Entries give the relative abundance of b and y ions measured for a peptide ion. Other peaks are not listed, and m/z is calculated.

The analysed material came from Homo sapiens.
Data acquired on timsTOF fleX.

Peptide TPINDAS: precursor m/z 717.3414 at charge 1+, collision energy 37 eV
| 312.19 | 11 | "b(3)+"
| 426.23 | 56 | "b(4)+"
| 541.26 | 66 | "b(5)+"
| 612.30 | 100 | "b(6)+"
| 616.29 | 82 | "y(6)+"

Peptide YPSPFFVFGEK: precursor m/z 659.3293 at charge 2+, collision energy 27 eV
| 348.16 | 100 | "b(3)+"
| 726.38 | 93 | "y(6)+"
| 873.45 | 33 | "y(7)+"
| 970.50 | 52 | "y(8)+"
| 1042.50 | 53 | "b(9)+"
| 1057.54 | 88 | "y(9)+"

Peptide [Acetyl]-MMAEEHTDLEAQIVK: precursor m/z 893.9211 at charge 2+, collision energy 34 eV
| 505.18 | 50 | "b(4)+"
| 800.49 | 100 | "y(7)+"
| 1229.48 | 78 | "b(10)+"
| 1300.52 | 96 | "b(11)+"
| 1428.58 | 84 | "b(12)+"

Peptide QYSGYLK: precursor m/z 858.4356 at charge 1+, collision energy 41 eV
| 260.20 | 69 | "y(2)+"
| 436.18 | 24 | "b(4)+"
| 480.28 | 71 | "y(4)+"
| 567.31 | 36 | "y(5)+"
| 599.25 | 100 | "b(5)+"
| 712.33 | 92 | "b(6)+"
| 730.38 | 59 | "y(6)+"

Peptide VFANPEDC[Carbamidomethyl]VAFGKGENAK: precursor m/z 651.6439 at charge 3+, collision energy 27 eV
| 247.14 | 11 | "b(2)+"
| 432.22 | 12 | "b(4)+"
| 461.24 | 46 | "y(4)+"
| 518.26 | 33 | "y(5)+"
| 529.28 | 20 | "b(5)+"
| 590.79 | 40 | "y(11)++"
| 648.31 | 5 | "y(12)++"
| 703.37 | 30 | "y(7)+"
| 712.83 | 42 | "y(13)++"
| 761.35 | 100 | "y(14)++"
| 818.38 | 77 | "y(15)++"
| 850.44 | 27 | "y(8)+"
| 853.89 | 81 | "y(16)++"
| 903.91 | 39 | "b(17)++"
| 921.48 | 24 | "y(9)+"
| 927.43 | 31 | "y(17)++"
| 933.38 | 45 | "b(8)+"
| 1180.58 | 24 | "y(11)+"
| 1295.60 | 30 | "y(12)+"